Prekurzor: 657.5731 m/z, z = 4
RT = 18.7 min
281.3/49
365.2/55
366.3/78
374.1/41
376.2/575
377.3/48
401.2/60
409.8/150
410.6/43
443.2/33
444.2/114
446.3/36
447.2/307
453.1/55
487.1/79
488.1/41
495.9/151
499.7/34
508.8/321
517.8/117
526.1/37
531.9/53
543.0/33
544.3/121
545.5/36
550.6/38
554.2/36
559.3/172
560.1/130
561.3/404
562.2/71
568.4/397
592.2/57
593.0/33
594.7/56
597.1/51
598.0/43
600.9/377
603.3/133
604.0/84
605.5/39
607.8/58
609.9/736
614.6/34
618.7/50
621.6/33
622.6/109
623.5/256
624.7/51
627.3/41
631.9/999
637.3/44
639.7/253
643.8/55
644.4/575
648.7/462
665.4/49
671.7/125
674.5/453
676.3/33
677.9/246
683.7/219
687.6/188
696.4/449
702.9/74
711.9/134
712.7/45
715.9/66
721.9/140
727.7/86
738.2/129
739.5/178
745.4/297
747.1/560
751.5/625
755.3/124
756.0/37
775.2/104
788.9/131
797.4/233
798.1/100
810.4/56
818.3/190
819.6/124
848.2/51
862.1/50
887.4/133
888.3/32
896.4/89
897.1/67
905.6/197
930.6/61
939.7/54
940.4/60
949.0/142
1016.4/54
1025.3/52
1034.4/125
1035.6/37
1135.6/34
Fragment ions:
376.2: y1
447.2: y2
561.3: y3
495.9: y7^2+
603.3: y9^2+
631.9: y10^2+
696.4: y11^2+
747.1: y12^2+
797.4: y13^2+
676.3: b4
1034.4: b8
517.8: b8^2+
568.4: b9^2+
711.9: b12^2+
755.3: b13^2+
819.6: b14^2+
949.0: b17^2+
887.4: b7-H2O
1016.4: b8-H2O
609.9: b10-H2O^2+
674.5: b11-H2O^2+
409.8: y5^2+ or b6^2+
818.3: b6 or y5
896.4: b16-H2O^2+ or y15-H2O^2+
905.6: y15^2+ or b16^2+
377.3: y1 13C
562.2: y3 13C
888.3: b7-H2O 13C
Candidate peptides: {"(+229.16)-EESTAASETTEGSQGDSK(+42.01)NAK(+229.16)": "confident, 99%"}
Modifications: a TMT 6/10/11-plex tag on the N-terminus, acetylation on K18 and a TMT 6/10/11-plex tag on K21; Precursor mass error: +0.8 ppm; Intensity explained: 48%; Backbone bonds with an ion: 12 of 20; Order not shown by the fragments: E1-T4, A5-E8, G15-S17

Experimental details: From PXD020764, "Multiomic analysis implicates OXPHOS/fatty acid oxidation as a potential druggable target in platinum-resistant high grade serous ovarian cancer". Organism(s): Homo sapiens. The sample: material: cells; health: high grade serous ovarian cancer; extract: acetyl-lysine peptide enrichment (acetylome); multiplexed conditions: cell line pairs (platinum-sensitive and resistant), carboplatin 8 h, 24 h or vehicle, plus bridge channel. The protease used was trypsin. Data were collected with CID fragmentation on Orbitrap Fusion. Fragment m/z values are accurate only to about 0.5.